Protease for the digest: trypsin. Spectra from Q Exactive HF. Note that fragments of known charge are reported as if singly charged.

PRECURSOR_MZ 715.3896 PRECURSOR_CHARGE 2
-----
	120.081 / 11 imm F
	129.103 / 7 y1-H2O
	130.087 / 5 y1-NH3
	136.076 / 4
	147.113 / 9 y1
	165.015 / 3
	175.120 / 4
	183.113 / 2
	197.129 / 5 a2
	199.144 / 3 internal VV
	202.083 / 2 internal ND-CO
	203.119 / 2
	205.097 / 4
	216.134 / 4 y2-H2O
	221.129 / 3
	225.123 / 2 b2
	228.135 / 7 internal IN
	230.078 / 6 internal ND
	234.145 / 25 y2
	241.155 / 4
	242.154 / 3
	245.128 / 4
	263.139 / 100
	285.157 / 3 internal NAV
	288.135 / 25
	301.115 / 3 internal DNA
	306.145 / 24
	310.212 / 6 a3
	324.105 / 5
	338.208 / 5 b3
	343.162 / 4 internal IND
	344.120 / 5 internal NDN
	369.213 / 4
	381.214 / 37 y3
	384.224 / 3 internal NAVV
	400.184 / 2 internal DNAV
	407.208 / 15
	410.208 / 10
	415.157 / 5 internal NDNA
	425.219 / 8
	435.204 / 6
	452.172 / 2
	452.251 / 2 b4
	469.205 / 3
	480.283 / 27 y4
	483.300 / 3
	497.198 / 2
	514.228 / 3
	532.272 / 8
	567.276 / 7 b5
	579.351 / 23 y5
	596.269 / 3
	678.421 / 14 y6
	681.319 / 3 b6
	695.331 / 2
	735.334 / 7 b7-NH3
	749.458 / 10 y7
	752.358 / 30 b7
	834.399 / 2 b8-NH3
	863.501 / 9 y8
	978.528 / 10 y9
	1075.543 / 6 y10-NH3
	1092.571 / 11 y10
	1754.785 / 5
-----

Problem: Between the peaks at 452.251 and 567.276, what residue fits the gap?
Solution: The distance between the peaks is 115.025, which fits the residue mass of aspartate (D), 115.027.

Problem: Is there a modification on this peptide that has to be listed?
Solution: Yes, it has cyclisation to pyroglutamate on the N-terminus.

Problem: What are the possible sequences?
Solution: (-17.03)-QLINDNAVVVFSK
Conf.: 99%